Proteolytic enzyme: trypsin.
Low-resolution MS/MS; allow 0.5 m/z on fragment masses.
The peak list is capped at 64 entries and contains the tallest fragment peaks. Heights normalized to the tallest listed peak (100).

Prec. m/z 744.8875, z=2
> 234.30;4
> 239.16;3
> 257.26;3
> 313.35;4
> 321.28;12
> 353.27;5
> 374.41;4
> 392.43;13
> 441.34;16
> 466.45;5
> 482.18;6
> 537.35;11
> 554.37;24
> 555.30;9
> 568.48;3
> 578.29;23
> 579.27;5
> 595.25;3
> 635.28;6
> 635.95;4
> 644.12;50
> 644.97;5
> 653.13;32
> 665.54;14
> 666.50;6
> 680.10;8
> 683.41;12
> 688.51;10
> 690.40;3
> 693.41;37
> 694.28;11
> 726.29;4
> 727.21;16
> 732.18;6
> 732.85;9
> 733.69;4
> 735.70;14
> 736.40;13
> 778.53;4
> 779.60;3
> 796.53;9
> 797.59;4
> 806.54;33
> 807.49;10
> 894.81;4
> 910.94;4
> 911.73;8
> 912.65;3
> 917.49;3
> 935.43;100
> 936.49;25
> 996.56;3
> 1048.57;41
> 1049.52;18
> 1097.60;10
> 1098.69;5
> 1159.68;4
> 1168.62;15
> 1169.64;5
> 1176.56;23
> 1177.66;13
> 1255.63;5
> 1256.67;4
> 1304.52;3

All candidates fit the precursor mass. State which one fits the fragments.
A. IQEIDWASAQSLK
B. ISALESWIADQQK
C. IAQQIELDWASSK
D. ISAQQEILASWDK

C, that is, IAQQIELDWASSK. Matched b and y ions per candidate: 1 for A, 2 for B, 21 for C and 2 for D.

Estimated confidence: confident, 99%
Peak labels:
* 234.30 = y(2)
* 313.35 = b(3)
* 321.28 = y(3)
* 392.43 = y(4)
* 441.34 = b(4)
* 537.35 = b(5)-NH3
* 554.37 = b(5)
* 555.30 = b(5)+i
* 578.29 = y(5)
* 579.27 = y(5)+i
* 644.12 = y(11)-H2O(2+)
* 653.13 = y(11)(2+)
* 665.54 = b(6)-H2O
* 683.41 = b(6)
* 688.51 = y(12)(2+)
* 693.41 = y(6)
* 694.28 = y(6)+i
* 735.70 = p-H2O(2+)
* 778.53 = b(7)-H2O
* 796.53 = b(7)
* 797.59 = b(7)+i
* 806.54 = y(7)
* 807.49 = y(7)+i
* 917.49 = y(8)-H2O
* 935.43 = y(8)
* 936.49 = y(8)+i
* 1048.57 = y(9)
* 1049.52 = y(9)+i
* 1097.60 = b(9)
* 1098.69 = b(9)+i
* 1159.68 = y(10)-NH3
* 1168.62 = b(10)
* 1169.64 = b(10)+i
* 1176.56 = y(10)
* 1177.66 = y(10)+i
* 1255.63 = b(11)
* 1256.67 = b(11)+i